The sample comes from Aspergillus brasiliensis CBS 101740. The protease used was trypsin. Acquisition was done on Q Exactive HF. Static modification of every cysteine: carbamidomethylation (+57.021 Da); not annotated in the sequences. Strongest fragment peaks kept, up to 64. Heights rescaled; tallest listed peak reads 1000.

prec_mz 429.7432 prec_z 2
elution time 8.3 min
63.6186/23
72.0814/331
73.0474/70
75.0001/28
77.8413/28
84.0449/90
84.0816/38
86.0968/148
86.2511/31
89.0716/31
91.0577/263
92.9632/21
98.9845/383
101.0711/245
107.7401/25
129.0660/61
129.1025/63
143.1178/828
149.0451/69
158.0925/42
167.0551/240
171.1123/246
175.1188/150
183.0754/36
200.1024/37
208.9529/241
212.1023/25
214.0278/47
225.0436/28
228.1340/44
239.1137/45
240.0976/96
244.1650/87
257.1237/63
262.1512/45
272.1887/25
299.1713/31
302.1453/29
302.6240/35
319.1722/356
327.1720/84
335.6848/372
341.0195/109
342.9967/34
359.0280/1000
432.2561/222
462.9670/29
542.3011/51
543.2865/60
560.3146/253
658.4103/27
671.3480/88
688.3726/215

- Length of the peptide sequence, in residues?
  Its length is 8 residues.

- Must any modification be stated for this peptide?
  No reportable modification.

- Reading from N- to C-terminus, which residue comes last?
  Arginine (R).

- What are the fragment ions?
  175.1188: y1 +R, 262.1512: y2 +S, 319.1722: y3 +G, 432.2561: y4 +L, 560.3146: y5 +Q, 688.3726: y6 +Q, 171.1123: b2 +AV, 299.1713: b3 +Q, 158.0925: y1-NH3, 302.1453: y3-NH3, 542.3011: y5-H2O, 543.2865: y5-NH3, 671.3480: y6-NH3, 335.6848: y6-H2O++, 143.1178: a2, 228.1340: internal-VQ, 257.1237: internal-QQ, 72.0814: Imm-V, 84.0449: Imm-Q-NH3, 86.0968: Imm-L/I, 101.0711: Imm-Q

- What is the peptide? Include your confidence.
  AVQQLGSR 0.99

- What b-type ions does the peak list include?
  b2 and b3.

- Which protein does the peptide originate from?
  Ferritin-like domain-containing protein (ASPBRDRAFT_42178, A0A1L9ULG4), residues 86 to 93.

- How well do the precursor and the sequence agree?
  The error is -0.1 ppm, given a calculated m/z of 429.7432.